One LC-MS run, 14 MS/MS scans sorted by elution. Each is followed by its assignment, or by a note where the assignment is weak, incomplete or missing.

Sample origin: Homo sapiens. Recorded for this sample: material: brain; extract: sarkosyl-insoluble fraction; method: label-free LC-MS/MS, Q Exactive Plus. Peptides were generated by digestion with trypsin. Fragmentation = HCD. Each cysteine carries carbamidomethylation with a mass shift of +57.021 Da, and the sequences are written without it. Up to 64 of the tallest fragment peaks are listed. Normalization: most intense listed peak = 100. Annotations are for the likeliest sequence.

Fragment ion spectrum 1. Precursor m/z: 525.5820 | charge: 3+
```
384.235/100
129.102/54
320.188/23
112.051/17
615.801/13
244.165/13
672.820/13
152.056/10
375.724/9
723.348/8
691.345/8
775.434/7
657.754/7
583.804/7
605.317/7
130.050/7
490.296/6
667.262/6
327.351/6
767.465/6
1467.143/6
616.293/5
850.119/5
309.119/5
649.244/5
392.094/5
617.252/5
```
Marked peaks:
767.465,y6
384.235,y6++
615.801,y10++
672.820,y11++
723.348,y12++
130.050,b1
129.102,y1-H2O
375.724,y6-NH3++
583.804,y10-CH4SO++
691.345,y12-CH4SO++
Candidate peptides:
- [Acetyl]-STNNM[Oxidation]SDPRRPNK (high)
Mods: acetylation on the N-terminus and oxidation on M5; Molecular formula: C61H103N23O24S; Error: -1.6 ppm; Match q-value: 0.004

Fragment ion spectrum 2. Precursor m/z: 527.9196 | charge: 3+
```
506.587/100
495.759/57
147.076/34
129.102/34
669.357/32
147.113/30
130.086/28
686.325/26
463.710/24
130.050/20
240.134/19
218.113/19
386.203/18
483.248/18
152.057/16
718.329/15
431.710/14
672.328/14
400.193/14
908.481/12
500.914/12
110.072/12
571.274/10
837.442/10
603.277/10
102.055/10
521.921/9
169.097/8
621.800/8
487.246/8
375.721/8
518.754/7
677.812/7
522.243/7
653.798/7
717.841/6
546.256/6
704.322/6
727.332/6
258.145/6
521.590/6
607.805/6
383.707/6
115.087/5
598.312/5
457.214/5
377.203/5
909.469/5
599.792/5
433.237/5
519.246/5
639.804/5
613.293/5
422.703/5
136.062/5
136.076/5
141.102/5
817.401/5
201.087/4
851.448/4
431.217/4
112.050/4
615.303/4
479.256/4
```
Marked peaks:
147.113,y1
377.203,y3
400.193,b4
457.214,b5
546.256,b10++
603.277,b11++
653.798,b12++
718.329,b13++
129.102,y1-H2O
130.086,y1-NH3
258.145,y2-H2O
431.217,y7-H2O++
431.710,y7-NH3++
704.322,y13-H2O++
506.587,prec-CH4SO+++
521.921,prec-H2O+++
522.243,prec-NH3+++
102.055,imm E
Candidate peptides:
- RGADGVM[Oxidation]RTMNTEK (low)
- RGADGVMRTM[Oxidation]NTEK (low)

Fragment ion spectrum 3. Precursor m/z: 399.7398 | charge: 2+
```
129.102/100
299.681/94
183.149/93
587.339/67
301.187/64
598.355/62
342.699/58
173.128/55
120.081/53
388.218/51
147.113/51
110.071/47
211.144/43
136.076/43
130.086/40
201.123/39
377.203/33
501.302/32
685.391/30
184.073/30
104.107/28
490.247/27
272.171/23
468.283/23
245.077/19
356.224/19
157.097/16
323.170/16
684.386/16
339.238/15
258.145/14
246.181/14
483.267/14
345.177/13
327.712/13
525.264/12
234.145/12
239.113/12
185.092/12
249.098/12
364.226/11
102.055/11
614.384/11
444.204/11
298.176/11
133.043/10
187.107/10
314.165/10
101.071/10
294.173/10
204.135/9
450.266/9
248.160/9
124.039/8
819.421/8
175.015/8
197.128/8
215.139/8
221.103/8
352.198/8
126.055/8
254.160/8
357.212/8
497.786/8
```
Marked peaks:
147.113,y1
234.145,y2
388.218,y4
501.302,y5
598.355,y6
299.681,y6++
685.391,y7
201.123,b2
298.176,b3
468.283,b5
129.102,y1-H2O
130.086,y1-NH3
450.266,b5-H2O
173.128,a2
Candidate peptides:
- LSPLGPSK (very high)
Mods: none; Molecular formula: C36H63N9O11; Error: +0.4 ppm; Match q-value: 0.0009

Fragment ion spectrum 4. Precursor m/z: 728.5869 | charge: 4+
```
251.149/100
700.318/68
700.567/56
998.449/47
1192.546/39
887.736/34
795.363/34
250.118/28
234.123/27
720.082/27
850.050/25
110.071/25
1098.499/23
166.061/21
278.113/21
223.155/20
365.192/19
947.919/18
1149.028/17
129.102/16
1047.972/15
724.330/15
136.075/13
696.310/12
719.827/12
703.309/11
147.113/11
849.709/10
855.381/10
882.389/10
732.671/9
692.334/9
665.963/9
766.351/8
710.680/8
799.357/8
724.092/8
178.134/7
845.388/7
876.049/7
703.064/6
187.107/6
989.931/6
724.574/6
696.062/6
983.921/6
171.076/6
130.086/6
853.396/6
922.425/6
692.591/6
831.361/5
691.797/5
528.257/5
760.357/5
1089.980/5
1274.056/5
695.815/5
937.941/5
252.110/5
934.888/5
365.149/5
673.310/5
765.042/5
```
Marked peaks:
147.113,y1
855.381,y14++
947.919,y16++
998.449,y17++
665.963,y17+++
1047.972,y18++
1098.499,y19++
732.671,y19+++
1149.028,y20++
766.351,y20+++
1192.546,y21++
795.363,y21+++
1274.056,y22++
849.709,y22+++
887.736,y23+++
700.318,y24++++
251.149,b2
365.192,b3
528.257,b4
845.388,b22+++
922.425,b24+++
129.102,y1-H2O
130.086,y1-NH3
989.931,y17-NH3++
1089.980,y19-NH3++
223.155,a2
724.092,prec-H2O++++
724.330,prec-NH3++++
250.118,internal NY-CO
252.110,internal HN
278.113,internal NY
110.071,imm H
136.075,imm Y
700.567,y24++++ M+1
850.050,y22+++ M+1
Candidate peptides:
- LHNYSTTVTGQNSGRQACIRCEACK (high)
Mods: only the fixed ones; Molecular formula: C116H191N41O41S3; Error: -3.4 ppm; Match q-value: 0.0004

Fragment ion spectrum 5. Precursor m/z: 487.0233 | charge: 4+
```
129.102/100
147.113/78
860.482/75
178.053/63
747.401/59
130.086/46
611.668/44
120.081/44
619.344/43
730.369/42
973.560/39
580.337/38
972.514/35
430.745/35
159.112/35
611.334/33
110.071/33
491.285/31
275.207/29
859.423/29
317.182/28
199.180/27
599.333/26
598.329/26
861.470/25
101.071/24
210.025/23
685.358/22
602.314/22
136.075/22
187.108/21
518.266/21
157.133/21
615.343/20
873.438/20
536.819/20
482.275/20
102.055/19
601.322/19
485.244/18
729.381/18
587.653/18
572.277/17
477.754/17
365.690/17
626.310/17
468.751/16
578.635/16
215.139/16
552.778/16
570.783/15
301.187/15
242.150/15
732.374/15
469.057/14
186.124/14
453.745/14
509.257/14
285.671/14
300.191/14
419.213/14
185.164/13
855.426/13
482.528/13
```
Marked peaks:
147.113,y1
275.207,y2
491.285,y4
619.344,y5
747.401,y6
860.482,y7
430.745,y7++
973.560,y8
536.819,y9++
580.337,y10++
587.653,y15+++
611.334,y16+++
598.329,b5
685.358,b6
873.438,b8
972.514,b9
129.102,y1-H2O
130.086,y1-NH3
601.322,y5-H2O
602.314,y5-NH3
729.381,y6-H2O
730.369,y6-NH3
365.690,y6-NH3++
855.426,b8-H2O
477.754,b9-H2O++
157.133,a2
482.528,prec-H2O++++
159.112,internal SV-CO
187.108,internal SV
242.150,internal LQ
300.191,internal SVL
485.244,internal ARQE
101.071,imm Q
102.055,imm E
611.668,y16+++ M+1
Candidate peptides:
- IARQESTSVLLQQSEKK (very high)
Mods: none; Molecular formula: C82H145N25O29; Error: +0.0 ppm; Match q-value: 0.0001

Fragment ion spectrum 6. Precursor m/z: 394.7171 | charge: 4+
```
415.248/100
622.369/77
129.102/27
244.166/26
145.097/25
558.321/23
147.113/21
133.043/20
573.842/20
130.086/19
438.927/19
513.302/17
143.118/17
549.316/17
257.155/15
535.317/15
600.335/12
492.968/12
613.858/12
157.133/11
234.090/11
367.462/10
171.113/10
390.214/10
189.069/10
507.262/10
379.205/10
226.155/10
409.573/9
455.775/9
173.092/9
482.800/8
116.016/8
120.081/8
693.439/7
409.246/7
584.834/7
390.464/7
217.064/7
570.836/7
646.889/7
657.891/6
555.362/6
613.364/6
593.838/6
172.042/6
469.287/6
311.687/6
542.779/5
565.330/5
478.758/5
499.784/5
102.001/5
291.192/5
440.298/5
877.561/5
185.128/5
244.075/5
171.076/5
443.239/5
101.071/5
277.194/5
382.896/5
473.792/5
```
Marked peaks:
147.113,y1
573.842,y9++
382.896,y9+++
622.369,y10++
415.248,y10+++
311.687,y10++++
657.891,y11++
438.927,y11+++
129.102,y1-H2O
130.086,y1-NH3
565.330,y9-NH3++
613.364,y10-H2O++
613.858,y10-NH3++
244.075,b2-H2O
133.043,a1
234.090,a2
390.214,prec-H2O++++
390.464,prec-NH3++++
145.097,internal TA-CO
173.092,internal TA
Candidate peptides:
- CTAPTRITCRLVK (high)
Mods: only the fixed ones; Molecular formula: C65H118N22O19S2; Error: +0.5 ppm; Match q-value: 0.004

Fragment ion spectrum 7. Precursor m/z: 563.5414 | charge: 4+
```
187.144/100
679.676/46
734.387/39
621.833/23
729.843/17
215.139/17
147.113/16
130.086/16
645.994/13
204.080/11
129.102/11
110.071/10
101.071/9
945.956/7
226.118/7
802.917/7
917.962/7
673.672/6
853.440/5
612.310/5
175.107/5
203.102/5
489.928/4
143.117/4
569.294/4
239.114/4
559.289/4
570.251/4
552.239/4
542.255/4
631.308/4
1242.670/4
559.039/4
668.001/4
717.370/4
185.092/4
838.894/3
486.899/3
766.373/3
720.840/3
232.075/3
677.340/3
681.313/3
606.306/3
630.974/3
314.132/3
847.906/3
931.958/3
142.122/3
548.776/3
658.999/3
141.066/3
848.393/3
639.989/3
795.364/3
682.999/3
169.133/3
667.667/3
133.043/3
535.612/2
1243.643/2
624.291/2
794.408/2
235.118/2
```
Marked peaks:
147.113,y1
621.833,y11++
734.387,y13++
489.928,y13+++
802.917,y14++
535.612,y14+++
853.440,y15++
569.294,y15+++
917.962,y16++
612.310,y16+++
645.994,y17+++
679.676,y18+++
717.370,y19+++
215.139,b2
129.102,y1-H2O
130.086,y1-NH3
794.408,y14-NH3++
766.373,b7-H2O
945.956,b17-H2O++
187.144,a2
559.039,prec-H2O++++
559.289,prec-NH3++++
175.107,internal TT-CO
185.092,internal SP
203.102,internal TT
226.118,internal PQ
235.118,internal HP
239.114,internal TH
101.071,imm Q
110.071,imm H
Candidate peptides:
- TLTTETHPQPHFSRTSSPVK (high)
Mods: none; Molecular formula: C98H155N29O32; Error: -1.2 ppm; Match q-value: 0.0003

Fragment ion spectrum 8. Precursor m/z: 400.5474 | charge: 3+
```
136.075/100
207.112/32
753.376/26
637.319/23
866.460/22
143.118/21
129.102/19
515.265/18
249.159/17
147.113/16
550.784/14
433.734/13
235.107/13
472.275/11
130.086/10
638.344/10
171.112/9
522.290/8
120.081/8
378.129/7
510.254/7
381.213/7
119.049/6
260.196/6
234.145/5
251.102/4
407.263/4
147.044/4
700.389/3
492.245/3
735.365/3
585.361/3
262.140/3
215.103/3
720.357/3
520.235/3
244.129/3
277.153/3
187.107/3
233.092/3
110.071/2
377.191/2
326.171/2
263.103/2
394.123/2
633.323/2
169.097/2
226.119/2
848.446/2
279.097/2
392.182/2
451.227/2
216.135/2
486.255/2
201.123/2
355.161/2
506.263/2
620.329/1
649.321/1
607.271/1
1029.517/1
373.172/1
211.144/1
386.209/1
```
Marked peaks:
147.113,y1
234.145,y2
381.213,y3
510.254,y4
638.344,y5
753.376,y6
377.191,y6++
866.460,y7
433.734,y7++
1029.517,y8
515.265,y8++
550.784,y9++
171.112,b2
129.102,y1-H2O
130.086,y1-NH3
216.135,y2-H2O
492.245,y4-H2O
735.365,y6-H2O
848.446,y7-H2O
506.263,y8-H2O++
143.118,a2
207.112,internal AY-CO
235.107,internal AY
244.129,internal DK
249.159,internal YL-CO
277.153,internal YL
355.161,internal DKE-H2O
373.172,internal DKE
392.182,internal YLD
486.255,internal LDKE
120.081,imm F
136.075,imm Y
Candidate peptides:
- VAYLDKEFSK (very high)
Mods: none; Molecular formula: C56H86N12O17; Error: -2.5 ppm; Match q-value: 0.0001

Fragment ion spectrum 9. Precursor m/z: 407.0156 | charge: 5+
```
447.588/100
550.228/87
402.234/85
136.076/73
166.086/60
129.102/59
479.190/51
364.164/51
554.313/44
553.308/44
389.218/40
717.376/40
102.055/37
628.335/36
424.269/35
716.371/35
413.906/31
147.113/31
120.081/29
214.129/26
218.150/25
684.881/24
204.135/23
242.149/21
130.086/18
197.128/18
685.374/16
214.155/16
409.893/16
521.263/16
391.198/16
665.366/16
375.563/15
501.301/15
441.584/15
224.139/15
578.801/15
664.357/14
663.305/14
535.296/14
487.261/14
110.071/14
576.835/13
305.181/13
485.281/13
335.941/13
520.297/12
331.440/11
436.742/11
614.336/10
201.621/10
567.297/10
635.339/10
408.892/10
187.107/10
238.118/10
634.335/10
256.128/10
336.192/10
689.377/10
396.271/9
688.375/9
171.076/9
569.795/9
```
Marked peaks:
147.113,y1
204.135,y2
364.164,y3
479.190,y4
550.228,y5
578.801,b10++
628.335,b11++
684.881,b12++
129.102,y1-H2O
130.086,y1-NH3
187.107,y2-NH3
569.795,b10-H2O++
487.261,internal SRDK
Candidate peptides:
- TDSRDKPLKDVIIADCGK (high)
Mods: only the fixed ones; Molecular formula: C85H147N25O30S; Error: -2.5 ppm; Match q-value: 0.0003

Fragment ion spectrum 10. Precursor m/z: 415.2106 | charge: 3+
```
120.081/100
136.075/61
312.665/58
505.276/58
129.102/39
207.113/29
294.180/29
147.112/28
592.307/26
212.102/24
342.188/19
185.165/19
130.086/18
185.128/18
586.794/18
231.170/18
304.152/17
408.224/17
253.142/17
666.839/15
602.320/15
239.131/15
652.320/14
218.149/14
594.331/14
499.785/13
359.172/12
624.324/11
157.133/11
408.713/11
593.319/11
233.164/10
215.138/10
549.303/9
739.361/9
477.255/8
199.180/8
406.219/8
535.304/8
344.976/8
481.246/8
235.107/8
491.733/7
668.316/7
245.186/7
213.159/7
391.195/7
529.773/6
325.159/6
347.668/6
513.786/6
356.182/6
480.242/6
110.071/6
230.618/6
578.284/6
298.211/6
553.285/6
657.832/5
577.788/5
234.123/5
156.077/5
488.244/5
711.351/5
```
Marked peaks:
147.112,y1
294.180,y2
408.224,y3
505.276,y4
253.142,y4++
592.307,y5
529.773,y8++
586.794,y9++
342.188,b3
652.320,b5
129.102,y1-H2O
130.086,y1-NH3
391.195,y3-NH3
488.244,y4-NH3
577.788,y9-H2O++
578.284,y9-NH3++
325.159,b3-NH3
624.324,a5
207.113,internal FS-CO
212.102,internal PN
235.107,internal FS
359.172,internal PNF
120.081,imm F
136.075,imm Y
Candidate peptides:
- ANRYFSPNFK (very high)
Mods: none; Molecular formula: C58H82N16O15; Error: -3.7 ppm; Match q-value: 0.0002

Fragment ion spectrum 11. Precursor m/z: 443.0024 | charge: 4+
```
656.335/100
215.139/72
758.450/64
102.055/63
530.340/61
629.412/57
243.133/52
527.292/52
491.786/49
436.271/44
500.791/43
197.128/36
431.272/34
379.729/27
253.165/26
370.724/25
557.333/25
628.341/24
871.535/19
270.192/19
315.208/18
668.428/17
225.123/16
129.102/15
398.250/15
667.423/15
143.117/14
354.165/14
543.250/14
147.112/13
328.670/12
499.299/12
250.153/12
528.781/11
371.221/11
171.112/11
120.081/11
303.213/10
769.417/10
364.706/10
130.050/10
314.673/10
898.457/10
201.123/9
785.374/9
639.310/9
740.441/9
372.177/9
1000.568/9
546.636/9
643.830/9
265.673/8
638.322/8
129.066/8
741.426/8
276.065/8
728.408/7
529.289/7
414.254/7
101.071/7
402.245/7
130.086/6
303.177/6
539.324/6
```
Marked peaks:
147.112,y1
303.213,y2
431.272,y3
530.340,y4
265.673,y4++
629.412,y5
315.208,y5++
758.450,y6
379.729,y6++
871.535,y7
436.271,y7++
1000.568,y8
500.791,y8++
557.333,y9++
270.192,b2
398.250,b3
527.292,b4
656.335,b5
328.670,b5++
769.417,b6
898.457,b7
129.102,y1-H2O
130.086,y1-NH3
740.441,y6-H2O
741.426,y6-NH3
370.724,y6-H2O++
491.786,y8-H2O++
253.165,b2-NH3
638.322,b5-H2O
639.310,b5-NH3
499.299,a4
628.341,a5
215.139,internal EI-CO
225.123,internal EI-H2O
243.133,internal EI
354.165,internal EEI-H2O
372.177,internal EEI
543.250,internal RQEE
101.071,imm Q
102.055,imm E
Candidate peptides:
- IRQEEIEIEVVQRK (very high)
Mods: none; Molecular formula: C76H133N23O25; Error: -2.1 ppm; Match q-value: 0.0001

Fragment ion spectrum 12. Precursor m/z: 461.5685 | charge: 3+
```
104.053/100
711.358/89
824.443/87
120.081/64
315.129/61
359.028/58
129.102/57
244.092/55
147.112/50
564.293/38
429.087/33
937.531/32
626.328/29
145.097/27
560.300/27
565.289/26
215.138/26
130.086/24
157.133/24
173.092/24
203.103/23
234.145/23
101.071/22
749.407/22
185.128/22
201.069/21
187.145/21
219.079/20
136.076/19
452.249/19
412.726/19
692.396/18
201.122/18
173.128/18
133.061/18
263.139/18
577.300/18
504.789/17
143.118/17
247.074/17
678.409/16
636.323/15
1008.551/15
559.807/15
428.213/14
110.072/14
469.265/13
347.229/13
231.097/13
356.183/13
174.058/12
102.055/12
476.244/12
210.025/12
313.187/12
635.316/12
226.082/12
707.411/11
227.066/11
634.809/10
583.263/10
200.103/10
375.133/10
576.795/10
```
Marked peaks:
147.112,y1
564.293,y4
711.358,y5
356.183,y5++
824.443,y6
412.726,y6++
937.531,y7
469.265,y7++
1008.551,y8
504.789,y8++
626.328,y10++
247.074,b2
375.133,b3
129.102,y1-H2O
130.086,y1-NH3
559.807,y9-H2O++
560.300,y9-NH3++
219.079,a2
157.133,internal AI-CO
185.128,internal AI
200.103,internal QA
244.092,internal DQ
313.187,internal QAI
315.129,internal DQA
428.213,internal DQAI
101.071,imm Q
104.053,imm M
120.081,imm F
Candidate peptides:
- MDQAIIFCRTK (very high)
Mods: only the fixed ones; Molecular formula: C59H99N17O17S2; Error: -0.7 ppm; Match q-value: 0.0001

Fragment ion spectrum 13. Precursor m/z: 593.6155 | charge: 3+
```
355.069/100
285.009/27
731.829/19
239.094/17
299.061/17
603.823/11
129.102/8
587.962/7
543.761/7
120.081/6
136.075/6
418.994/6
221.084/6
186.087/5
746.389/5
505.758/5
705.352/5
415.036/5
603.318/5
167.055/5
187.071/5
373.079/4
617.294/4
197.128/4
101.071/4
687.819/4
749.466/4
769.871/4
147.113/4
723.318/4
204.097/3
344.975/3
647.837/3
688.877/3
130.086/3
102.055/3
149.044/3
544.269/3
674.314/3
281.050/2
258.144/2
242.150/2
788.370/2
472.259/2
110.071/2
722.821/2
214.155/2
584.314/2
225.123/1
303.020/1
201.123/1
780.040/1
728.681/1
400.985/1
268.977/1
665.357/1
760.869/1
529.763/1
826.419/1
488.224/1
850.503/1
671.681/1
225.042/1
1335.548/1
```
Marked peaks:
204.097,y2
543.761,b9++
617.294,b10++
674.314,b11++
731.829,b12++
788.370,b13++
186.087,y2-H2O
187.071,y2-NH3
722.821,b12-H2O++
723.318,b12-NH3++
101.071,imm Q
120.081,imm F
Candidate peptides:
- KPVRVCDACFNDLQG (high)
Mods: only the fixed ones; Molecular formula: C74H119N23O24S2; Error: +0.4 ppm; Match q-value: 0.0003

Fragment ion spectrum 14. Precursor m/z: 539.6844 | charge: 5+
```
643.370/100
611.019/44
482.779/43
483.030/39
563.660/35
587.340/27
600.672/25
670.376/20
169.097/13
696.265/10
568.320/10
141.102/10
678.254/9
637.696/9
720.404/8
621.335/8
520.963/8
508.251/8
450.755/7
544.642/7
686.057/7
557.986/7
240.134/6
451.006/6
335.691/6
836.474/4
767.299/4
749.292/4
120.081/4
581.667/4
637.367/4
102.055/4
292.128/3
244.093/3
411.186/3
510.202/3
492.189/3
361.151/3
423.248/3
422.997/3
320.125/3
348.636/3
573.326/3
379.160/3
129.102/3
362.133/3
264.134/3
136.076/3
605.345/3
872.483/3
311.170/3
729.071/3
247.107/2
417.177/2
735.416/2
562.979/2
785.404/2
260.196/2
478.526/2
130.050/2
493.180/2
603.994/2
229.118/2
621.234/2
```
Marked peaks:
260.196,y2
563.660,y14+++
587.340,y15+++
611.019,y16+++
643.370,y17+++
686.057,y19+++
729.071,y20+++
292.128,b2
379.160,b3
510.202,b4
696.265,b6
767.299,b7
129.102,y1-H2O
836.474,y14-NH3++
361.151,b3-H2O
362.133,b3-NH3
492.189,b4-H2O
621.234,b5-H2O
678.254,b6-H2O
749.292,b7-H2O
264.134,a2
141.102,internal AP-CO
169.097,internal AP
240.134,internal APA
311.170,internal APAA
102.055,imm E
120.081,imm F
136.076,imm Y
Candidate peptides:
- QYSMEGAPAAPFRPSQGFLSRRLK (high)
Mods: none; Molecular formula: C120H188N36O33S; Error: -0.2 ppm; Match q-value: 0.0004